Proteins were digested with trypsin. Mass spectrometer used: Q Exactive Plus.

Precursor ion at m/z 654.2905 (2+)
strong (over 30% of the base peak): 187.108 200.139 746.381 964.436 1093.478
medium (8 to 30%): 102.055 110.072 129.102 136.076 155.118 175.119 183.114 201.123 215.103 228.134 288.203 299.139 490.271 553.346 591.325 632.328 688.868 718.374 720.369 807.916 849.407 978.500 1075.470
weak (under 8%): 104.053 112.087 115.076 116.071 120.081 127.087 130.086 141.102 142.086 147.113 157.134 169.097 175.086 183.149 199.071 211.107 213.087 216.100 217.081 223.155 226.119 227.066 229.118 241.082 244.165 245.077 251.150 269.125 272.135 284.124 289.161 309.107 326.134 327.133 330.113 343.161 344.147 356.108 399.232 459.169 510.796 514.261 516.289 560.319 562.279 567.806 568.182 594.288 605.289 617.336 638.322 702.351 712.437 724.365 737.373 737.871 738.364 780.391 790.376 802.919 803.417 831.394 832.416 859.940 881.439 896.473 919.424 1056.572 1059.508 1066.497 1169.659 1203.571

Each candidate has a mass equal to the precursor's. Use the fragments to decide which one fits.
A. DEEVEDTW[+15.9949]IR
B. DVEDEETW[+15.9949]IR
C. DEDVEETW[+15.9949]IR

Selected: B, DVEDEETW[+15.9949]IR. Matches among the b and y ions: 5 for A, 11 for B and 8 for C.

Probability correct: 0.90
Fragment annotation: 187.11 = a2 | 1093.48 = y8 | 964.44 = y7 | 175.12 = y1 | 215.10 = b2 | 720.37 = y5 | 591.33 = y4 | 849.41 = y6 | 490.27 = y3 | 102.06 = immonium E | 288.20 = y2 | 1075.47 = y8-H2O | 831.39 = y6-H2O | 112.09 = immonium R-NH3 | 344.15 = b3 | 702.35 = y5-H2O | 459.17 = b4 | 326.13 = b3-H2O